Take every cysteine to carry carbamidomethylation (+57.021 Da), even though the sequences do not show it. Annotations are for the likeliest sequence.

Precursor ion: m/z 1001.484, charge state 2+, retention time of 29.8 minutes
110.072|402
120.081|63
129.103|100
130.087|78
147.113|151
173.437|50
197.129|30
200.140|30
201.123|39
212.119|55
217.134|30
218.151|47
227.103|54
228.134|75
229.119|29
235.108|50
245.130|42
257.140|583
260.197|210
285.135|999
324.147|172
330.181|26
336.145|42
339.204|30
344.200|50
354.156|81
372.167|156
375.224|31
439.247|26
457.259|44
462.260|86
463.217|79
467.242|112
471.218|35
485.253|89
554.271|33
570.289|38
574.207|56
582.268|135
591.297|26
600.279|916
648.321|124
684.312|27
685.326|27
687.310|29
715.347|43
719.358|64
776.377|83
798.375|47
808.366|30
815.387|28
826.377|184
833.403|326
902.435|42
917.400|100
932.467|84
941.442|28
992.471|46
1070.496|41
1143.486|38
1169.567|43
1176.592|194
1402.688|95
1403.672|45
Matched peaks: y1 (147.113), y2 (260.197), y3 (375.224), y4 (462.260), y5 (591.297), y6 (648.321), y7 (719.358), y8 (776.377), y9 (833.403), y10 (932.467), y12 (1176.592), y14 (1402.688), b2 (285.135), b3 (372.167), b4 (485.253), b5 (600.279), b7 (826.377), b9 (1070.496), b10 (1169.567), y1-H2O (129.103), y1-NH3 (130.087), y9-H2O (815.387), b3-H2O (354.156), b4-H2O (467.242), b5-H2O (582.268), b7-H2O (808.366), a2 (257.140), a4 (457.259), a7 (798.375), prec-H2O++ (992.471), internal SL (201.123), internal PF-CO (217.134), internal PE (227.103), internal LD (229.119), internal FS (235.108), internal PF (245.130), internal PFV (344.200), internal FSLD (463.217), Imm-H (110.072), Imm-F (120.081)
Proposed peptides:
  HFSLDPEPFVGGAGESDIK, confident, 99%
PTMs: none
Theoretical neutral mass: 2000.9480 Da
Backbone bonds with an ion: 15 of 18
Neutral mass: 2000.953 Da

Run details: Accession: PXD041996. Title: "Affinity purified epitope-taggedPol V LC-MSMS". Material from Arabidopsis thaliana was analysed. Conditions of this sample: strain: T87 cell line; material: cultured cells; genotype: stably expressing 3xFLAG-10xHis-NRPE1 and GFP; extract: anti-FLAG affinity purified Pol V complex; medium: JPL3 medium. Enzyme: trypsin. Fragmentation: HCD; instrument: Q Exactive.